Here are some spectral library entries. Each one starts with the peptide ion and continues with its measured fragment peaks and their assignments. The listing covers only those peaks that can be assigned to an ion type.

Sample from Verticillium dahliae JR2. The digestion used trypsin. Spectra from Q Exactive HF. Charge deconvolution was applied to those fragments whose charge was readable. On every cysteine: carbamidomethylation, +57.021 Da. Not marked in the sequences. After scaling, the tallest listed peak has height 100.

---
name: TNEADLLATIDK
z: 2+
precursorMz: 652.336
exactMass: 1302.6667
masses: [147.113,199.071,216.098,262.141,328.114,345.141,476.276,547.309,660.396,773.479,888.505,959.538,1088.589]
heights: [29.3,29.3,100.0,53.3,44.8,37.0,48.6,85.4,54.5,44.1,72.0,75.2,70.7]
label: ["y1","b2-NH3","b2","y2","b3-NH3","b3","y4","y5","y6","y7","y8","y9","y10"]
Certainty: 0.90